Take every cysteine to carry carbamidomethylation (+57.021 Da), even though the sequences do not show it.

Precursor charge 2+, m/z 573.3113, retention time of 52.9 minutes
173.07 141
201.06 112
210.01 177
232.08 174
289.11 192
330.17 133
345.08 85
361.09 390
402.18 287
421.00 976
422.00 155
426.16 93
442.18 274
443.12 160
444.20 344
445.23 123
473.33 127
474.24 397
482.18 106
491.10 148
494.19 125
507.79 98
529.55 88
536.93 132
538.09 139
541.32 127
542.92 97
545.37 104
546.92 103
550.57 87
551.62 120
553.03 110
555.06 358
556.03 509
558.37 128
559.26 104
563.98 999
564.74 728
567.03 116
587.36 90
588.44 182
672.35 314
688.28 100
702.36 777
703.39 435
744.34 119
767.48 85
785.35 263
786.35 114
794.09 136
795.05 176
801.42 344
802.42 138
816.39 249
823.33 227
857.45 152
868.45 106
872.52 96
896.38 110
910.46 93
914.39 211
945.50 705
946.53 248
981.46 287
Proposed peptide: TVELDSVLGGR, probability 0.99
Modified residues: none | Formula: C48H84N14O18 | Mass error: -0.7 ppm | Cleavages seen: 6 of 10 | Order not fixed by the main ion series: T1-V2, L4-D5, S6-V7, G10-R11
Matched peaks:
563.98: precursor-H2O 2+
945.50: y9
402.18: y4
816.39: y8
946.53: y9 13C
914.39: b9
289.11: y3
588.44: y6
232.08: y2
857.45: b8
173.07: a2
330.17: b3
558.37: b5
473.33: y9 2+
744.34: b7
201.06: b2
896.38: b9-H2O

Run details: Digestion protease: trypsin. Fragmentation mode: CID. Expect fragment mass errors of up to 0.5 m/z.